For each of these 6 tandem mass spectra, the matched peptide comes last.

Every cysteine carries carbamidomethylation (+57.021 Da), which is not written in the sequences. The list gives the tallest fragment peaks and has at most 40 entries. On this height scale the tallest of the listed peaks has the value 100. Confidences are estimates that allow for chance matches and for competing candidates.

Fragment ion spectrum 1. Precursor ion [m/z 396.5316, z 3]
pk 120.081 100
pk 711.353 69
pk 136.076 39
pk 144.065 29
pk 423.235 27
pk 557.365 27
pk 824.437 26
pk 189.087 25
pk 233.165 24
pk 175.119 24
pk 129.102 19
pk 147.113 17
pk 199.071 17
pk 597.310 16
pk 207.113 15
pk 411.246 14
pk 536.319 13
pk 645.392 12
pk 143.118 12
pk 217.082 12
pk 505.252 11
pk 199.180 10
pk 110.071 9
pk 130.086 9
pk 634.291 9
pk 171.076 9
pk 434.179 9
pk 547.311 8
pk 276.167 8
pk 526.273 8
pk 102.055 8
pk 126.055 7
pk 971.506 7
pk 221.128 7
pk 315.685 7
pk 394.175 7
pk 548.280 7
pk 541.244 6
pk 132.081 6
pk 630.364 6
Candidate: DTFLNADHVR, very strong, 99%
Calculated monoisotopic mass: 1186.5731 Da; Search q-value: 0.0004
Peak assignments:
* 175.119 = y1
* 411.246 = y3
* 526.273 = y4
* 597.310 = y5
* 711.353 = y6
* 824.437 = y7
* 971.506 = y8
* 217.082 = b2
* 199.071 = b2-H2O
* 189.087 = a2
* 110.071 = immonium H
* 120.081 = immonium F

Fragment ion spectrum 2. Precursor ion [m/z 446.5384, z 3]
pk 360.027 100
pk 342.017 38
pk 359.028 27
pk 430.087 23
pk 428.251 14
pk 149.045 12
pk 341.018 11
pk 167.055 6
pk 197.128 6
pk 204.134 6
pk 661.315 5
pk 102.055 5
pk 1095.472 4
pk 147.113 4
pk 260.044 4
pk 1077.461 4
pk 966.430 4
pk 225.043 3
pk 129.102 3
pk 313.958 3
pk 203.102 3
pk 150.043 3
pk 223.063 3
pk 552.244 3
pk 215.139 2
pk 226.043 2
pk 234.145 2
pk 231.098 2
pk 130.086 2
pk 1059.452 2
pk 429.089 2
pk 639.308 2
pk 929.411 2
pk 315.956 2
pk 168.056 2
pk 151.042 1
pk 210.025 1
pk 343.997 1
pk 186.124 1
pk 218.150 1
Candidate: EIEREESCSAK, strong, 90%
Calculated monoisotopic mass: 1336.5929 Da; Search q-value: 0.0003
Peak assignments:
* 147.113 = y1
* 218.150 = y2
* 552.244 = y5
* 966.430 = y8
* 1095.472 = y9
* 129.102 = y1-H2O
* 130.086 = y1-NH3
* 1077.461 = y9-H2O
* 639.308 = b5-H2O
* 102.055 = a1
* 215.139 = a2

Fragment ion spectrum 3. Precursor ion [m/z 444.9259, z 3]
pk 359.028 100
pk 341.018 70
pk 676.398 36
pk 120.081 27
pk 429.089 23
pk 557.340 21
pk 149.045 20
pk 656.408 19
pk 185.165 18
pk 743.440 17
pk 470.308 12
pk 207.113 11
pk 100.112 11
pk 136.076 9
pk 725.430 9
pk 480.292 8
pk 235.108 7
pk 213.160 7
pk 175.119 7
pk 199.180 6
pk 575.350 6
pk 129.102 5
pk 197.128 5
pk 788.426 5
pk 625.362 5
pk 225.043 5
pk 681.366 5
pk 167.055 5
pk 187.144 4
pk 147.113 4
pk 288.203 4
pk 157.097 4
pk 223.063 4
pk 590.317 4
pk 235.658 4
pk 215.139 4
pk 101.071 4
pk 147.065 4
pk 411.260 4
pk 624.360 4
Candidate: SPLLLQSNPVHK, strong, 90%
Calculated monoisotopic mass: 1331.7561 Da; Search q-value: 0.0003
Peak assignments:
* 147.113 = y1
* 480.292 = y4
* 681.366 = y6
* 411.260 = b4
* 129.102 = y1-H2O
* 157.097 = a2
* 101.071 = immonium Q

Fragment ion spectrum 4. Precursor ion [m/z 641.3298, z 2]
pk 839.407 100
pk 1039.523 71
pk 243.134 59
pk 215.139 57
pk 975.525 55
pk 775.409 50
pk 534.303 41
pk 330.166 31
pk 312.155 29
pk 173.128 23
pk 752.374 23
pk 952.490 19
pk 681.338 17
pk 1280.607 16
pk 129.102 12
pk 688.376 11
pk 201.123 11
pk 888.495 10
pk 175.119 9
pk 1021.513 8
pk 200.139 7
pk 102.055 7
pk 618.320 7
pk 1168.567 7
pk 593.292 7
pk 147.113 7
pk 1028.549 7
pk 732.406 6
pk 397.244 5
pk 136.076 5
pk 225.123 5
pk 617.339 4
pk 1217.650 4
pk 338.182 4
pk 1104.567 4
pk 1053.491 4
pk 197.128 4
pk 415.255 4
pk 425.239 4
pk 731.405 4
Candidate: LESISAM(ox)PVYR, very strong, 99%
Calculated monoisotopic mass: 1280.6435 Da; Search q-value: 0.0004
Peak assignments:
* 175.119 = y1
* 338.182 = y2
* 534.303 = y4
* 681.338 = y5
* 752.374 = y6
* 839.407 = y7
* 952.490 = y8
* 1039.523 = y9
* 1168.567 = y10
* 243.134 = b2
* 330.166 = b3
* 617.339 = y5-CH4SO
* 688.376 = y6-CH4SO
* 775.409 = y7-CH4SO
* 888.495 = y8-CH4SO
* 975.525 = y9-CH4SO
* 1021.513 = y9-H2O
* 1104.567 = y10-CH4SO
* 225.123 = b2-H2O
* 312.155 = b3-H2O
* 425.239 = b4-H2O
* 215.139 = a2
* 173.128 = SI-CO internal
* 197.128 = PV internal
* 201.123 = SI internal
* 102.055 = immonium E
* 136.076 = immonium Y

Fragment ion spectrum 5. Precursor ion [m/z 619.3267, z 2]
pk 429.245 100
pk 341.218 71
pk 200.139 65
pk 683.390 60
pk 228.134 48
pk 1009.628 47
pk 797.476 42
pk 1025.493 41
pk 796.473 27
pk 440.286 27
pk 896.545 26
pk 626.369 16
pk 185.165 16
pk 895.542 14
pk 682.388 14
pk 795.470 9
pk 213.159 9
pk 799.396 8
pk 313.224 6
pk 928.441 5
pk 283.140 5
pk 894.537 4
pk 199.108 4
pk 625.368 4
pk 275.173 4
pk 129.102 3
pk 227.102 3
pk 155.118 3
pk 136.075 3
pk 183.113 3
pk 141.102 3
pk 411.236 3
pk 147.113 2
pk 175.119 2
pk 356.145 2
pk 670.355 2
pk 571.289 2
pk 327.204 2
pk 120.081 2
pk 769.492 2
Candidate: VLPEEVFNYK, strong, 90%
Calculated monoisotopic mass: 1236.6390 Da; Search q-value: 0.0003
Peak assignments:
* 147.113 = y1
* 571.289 = y4
* 670.355 = y5
* 799.396 = y6
* 928.441 = y7
* 1025.493 = y8
* 213.159 = b2
* 129.102 = y1-H2O
* 185.165 = a2
* 120.081 = immonium F
* 136.075 = immonium Y

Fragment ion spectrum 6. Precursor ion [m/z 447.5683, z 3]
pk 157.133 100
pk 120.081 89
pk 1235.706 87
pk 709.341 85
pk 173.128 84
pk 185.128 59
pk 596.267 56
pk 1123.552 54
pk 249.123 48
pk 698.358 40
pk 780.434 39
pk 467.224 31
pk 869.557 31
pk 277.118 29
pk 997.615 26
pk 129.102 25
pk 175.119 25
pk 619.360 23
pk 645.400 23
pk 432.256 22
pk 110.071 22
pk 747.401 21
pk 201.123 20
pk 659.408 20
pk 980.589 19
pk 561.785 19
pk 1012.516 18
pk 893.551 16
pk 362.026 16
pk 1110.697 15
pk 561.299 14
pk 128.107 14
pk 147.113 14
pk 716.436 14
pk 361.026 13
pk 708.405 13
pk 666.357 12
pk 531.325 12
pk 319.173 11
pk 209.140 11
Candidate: SIQSNIHDAVTR, strong, 90%
Calculated monoisotopic mass: 1339.6844 Da; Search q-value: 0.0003
Peak assignments:
* 175.119 = y1
* 561.299 = y5
* 698.358 = y6
* 1012.516 = y9
* 201.123 = b2
* 1123.552 = y10-NH3
* 561.785 = y10-H2O++
* 173.128 = a2
* 110.071 = immonium H

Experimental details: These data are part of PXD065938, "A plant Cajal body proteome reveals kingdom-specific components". Organism(s): Nicotiana benthamiana. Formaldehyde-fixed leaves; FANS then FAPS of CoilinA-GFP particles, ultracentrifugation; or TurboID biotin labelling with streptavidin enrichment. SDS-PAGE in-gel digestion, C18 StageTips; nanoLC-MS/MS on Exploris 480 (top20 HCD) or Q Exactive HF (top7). The digesting enzyme was trypsin. Peaks come from MaxQuant's processed lists, in which most multiply charged fragments are given as 1+.